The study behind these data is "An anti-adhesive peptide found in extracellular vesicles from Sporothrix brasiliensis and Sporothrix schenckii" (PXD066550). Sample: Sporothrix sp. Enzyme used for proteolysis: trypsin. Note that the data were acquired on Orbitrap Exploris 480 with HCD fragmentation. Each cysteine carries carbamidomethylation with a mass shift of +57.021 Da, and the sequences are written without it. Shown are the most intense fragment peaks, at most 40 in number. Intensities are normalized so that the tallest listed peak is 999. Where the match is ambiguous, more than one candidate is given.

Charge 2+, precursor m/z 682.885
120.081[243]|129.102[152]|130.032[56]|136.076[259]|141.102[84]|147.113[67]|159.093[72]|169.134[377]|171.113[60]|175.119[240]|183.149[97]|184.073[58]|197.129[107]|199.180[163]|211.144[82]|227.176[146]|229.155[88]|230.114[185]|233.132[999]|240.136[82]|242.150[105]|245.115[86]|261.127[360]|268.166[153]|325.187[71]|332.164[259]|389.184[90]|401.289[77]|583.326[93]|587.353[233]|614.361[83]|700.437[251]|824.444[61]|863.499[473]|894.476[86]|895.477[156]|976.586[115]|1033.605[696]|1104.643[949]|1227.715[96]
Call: M(ox)IAGLYLGELLR
Conf.: 0.99
Alternatives: none close
Modified residues: oxidation on M1
Explained intensity: 72%
Backbone bonds with an ion: 8 of 11
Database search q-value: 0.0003
Neutral mass: 1363.755 Da
Residues whose order the peaks leave open: M1-I2, G8-E9
Annotation:
y1+ +R 175.119
y3+ +LL 401.289
y5+ +GE 587.353
y6+ +L 700.437
y7+ +Y 863.499
y8+ +L 976.586
y9+ +G 1033.605
y10+ +A 1104.643
b2+ +M(ox)I 261.127
b3+ +A 332.164
b4+ +G 389.184
b2-CH4SO+ 197.129
b3-CH4SO+ 268.166
b4-CH4SO+ 325.187
a2+ 233.132
int GL 171.113
int LL-CO 199.180
int LL 227.176
int IAG 242.150
immonium Y 136.076